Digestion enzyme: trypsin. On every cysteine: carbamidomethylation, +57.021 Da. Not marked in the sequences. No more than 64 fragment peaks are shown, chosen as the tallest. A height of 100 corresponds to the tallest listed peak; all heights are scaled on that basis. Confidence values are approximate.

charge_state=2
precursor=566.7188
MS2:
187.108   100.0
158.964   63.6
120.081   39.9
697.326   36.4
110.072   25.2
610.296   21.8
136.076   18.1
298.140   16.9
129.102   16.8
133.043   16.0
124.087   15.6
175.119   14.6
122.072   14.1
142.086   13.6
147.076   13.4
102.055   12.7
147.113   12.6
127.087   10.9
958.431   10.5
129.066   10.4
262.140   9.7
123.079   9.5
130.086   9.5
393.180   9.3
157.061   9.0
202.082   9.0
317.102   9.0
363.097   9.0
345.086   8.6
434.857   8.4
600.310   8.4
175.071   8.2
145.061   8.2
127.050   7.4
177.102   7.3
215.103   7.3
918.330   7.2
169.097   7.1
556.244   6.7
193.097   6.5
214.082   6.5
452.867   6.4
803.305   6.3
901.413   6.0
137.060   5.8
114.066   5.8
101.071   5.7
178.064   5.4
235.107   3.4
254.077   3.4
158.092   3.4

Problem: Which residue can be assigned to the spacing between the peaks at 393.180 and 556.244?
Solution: With a residue mass of 163.063, tyrosine (Y) matches the gap of 163.064.

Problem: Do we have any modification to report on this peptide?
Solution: No, none to report.

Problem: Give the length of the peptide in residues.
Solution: The peptide is 9 residues long.

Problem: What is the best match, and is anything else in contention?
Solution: DVDSCYMDK
Chance of being right: 99%

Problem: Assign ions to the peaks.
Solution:
  129.102 y1-18
  130.086 y1-17
  133.043 Imm-C(cam)
  136.076 Imm-Y
  147.113 y1
  187.108 a2
  215.103 b2
  262.140 y2
  345.086 internal DSC-18
  363.097 internal DSC
  393.180 y3
  556.244 y4
  803.305 y6
  918.330 y7

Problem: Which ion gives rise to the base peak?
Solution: The annotation at m/z 187.108 is a2, which stands for the first 2 residues (DV), charge 1+, minus CO.

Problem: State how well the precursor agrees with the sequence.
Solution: The theoretical m/z is 566.7179, which gives an error of +1.6 ppm.